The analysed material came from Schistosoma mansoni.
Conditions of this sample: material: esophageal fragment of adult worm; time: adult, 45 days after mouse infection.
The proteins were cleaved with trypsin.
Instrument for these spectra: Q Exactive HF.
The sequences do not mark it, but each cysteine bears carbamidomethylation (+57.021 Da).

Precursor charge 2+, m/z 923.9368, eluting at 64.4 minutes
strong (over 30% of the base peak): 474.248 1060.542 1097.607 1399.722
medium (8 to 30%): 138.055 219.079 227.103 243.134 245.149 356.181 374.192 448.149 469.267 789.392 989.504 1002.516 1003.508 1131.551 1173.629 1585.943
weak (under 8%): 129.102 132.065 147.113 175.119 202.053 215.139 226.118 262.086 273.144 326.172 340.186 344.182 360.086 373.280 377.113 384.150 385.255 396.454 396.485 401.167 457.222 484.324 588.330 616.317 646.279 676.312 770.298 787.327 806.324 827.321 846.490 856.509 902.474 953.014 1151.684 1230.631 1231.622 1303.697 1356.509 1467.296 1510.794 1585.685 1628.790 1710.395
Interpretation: AM(ox)NDPEIASILSDPAMR
Estimated confidence: 99%
Mods: oxidation on M2 | Explained intensity: 50% | Source protein: Stress-induced-phosphoprotein 1 (G4VPU9) | Location: 266-282 | Residues whose order the peaks leave open: A1-M2, N3-D4, P5-E6, S12-D13, P14-M16
Marked peaks: 474.25 is y4 | 1399.72 is y13 | 1060.54 is y10 | 989.50 is y9 | 1173.63 is y11 | 789.39 is y7 | 219.08 is b2 | 227.10 is int(PE) | 243.13 is int(EI) | 448.15 is b4 | 215.14 is int(EI-CO) | 902.47 is y8 | 175.12 is y1 | 377.11 is int(M(ox)ND) | 676.31 is y6 | 262.09 is int(M(ox)N) | 1628.79 is y15 | 787.33 is b7 | 457.22 is y4-NH3 | 384.15 is b4-CH4SO | 770.30 is b7-NH3 | 340.19 is int(PEI)